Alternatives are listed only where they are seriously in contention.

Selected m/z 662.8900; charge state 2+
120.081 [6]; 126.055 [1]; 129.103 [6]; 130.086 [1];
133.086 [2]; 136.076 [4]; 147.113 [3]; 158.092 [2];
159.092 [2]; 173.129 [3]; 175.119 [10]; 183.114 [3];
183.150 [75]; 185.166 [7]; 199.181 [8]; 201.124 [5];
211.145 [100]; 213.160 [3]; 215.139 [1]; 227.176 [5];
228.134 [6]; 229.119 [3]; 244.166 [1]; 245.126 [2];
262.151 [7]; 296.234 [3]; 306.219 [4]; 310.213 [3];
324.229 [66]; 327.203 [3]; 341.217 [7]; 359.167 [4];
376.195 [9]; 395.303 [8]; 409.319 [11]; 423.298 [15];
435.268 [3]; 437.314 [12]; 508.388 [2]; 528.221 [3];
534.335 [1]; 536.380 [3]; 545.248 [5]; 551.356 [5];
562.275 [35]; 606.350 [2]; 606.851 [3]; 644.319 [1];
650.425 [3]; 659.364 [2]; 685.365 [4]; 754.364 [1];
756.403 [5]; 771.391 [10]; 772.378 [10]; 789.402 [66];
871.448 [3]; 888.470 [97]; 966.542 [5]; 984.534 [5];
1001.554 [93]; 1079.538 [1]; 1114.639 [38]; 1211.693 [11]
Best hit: IPIIVQVWNSR, very strong
Error: -0.6 ppm
Protein match: Calpain-6 (CAPN6, Q9Y6Q1)
Protein positions: 576-586
Protein's organism: Homo sapiens
Ions assigned: {"y1-NH3": 158.09, "immonium W": 159.09, "y1": 175.12, "a2": 183.15, "int. IV-CO": 185.17, "int. II-CO": 199.18, "b2": 211.15, "int. IV": 213.16, "int. II": 227.18, "int. VQ": 228.13, "y2-NH3": 245.13, "y2": 262.15, "a3": 296.23, "b3-H2O": 306.22, "b3": 324.23, "int. VQV": 327.20, "int. IVQ": 341.22, "y3-NH3": 359.17, "y3": 376.20, "a4": 409.32, "int. PIIV": 423.30, "b4": 437.31, "a5": 508.39, "b5": 536.38, "y4-NH3": 545.25, "int. PIIVQ": 551.36, "y4": 562.28, "y10++": 606.35, "y10++ isotope": 606.85, "y5-NH3": 644.32, "int. PIIVQV": 650.43, "y6-H2O": 771.39, "y6-NH3": 772.38, "y6": 789.40, "y7-NH3": 871.45, "y7": 888.47, "y8-NH3": 984.53, "y8": 1001.55, "y9": 1114.64, "y10": 1211.69}

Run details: Origin (species): Homo sapiens. MS2 fragmentation method: HCD.